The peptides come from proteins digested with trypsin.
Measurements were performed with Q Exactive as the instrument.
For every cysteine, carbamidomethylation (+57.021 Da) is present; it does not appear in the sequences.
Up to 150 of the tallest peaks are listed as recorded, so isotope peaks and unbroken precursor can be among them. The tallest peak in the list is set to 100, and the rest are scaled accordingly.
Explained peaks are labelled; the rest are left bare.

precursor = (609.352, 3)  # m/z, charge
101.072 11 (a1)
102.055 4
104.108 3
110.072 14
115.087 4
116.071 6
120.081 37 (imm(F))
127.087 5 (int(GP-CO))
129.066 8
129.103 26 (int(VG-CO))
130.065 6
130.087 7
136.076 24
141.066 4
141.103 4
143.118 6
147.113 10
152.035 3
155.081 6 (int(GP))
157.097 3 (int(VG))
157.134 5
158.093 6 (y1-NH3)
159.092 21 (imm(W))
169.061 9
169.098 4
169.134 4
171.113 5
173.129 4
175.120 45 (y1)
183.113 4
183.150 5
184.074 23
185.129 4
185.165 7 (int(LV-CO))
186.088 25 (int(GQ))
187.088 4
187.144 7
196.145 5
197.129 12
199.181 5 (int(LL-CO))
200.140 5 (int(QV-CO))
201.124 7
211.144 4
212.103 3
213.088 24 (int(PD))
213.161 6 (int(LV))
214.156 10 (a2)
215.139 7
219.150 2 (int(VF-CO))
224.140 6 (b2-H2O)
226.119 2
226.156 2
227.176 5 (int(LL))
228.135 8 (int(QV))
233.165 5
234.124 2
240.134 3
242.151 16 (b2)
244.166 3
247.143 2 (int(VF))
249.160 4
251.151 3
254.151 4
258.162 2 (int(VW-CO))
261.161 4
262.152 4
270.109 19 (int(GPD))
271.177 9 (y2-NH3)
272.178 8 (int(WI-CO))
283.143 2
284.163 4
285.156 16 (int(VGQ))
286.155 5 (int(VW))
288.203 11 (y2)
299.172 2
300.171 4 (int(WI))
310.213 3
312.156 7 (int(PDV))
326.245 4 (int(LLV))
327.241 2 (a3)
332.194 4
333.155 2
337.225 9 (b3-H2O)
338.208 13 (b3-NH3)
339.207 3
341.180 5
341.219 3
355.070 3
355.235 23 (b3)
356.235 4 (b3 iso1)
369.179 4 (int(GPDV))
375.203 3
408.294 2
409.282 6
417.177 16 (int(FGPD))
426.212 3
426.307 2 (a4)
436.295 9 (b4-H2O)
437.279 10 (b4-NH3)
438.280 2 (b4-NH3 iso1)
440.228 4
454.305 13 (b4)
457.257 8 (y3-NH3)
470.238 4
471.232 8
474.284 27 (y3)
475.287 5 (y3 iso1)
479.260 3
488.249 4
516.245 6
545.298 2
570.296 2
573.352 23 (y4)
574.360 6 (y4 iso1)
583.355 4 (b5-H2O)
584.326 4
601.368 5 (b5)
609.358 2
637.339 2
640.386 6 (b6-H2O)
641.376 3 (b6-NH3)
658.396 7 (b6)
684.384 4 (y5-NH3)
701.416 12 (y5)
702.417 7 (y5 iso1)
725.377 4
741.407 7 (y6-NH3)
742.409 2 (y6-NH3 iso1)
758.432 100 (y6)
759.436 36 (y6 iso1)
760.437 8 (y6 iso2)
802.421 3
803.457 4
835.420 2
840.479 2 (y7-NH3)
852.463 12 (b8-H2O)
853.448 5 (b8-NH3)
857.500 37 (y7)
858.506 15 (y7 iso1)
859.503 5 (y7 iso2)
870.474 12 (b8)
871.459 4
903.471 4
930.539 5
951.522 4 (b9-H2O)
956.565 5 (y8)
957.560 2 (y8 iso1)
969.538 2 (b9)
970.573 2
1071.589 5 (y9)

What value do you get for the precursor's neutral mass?
Result 1825.034 Da; calc: (m/z − 1.00728) × 3.

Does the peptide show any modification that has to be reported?
No modification to report.

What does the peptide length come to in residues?
16 amino acid residues.

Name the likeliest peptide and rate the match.
QLLVFGPDVVGQVWIR [confident, 99%]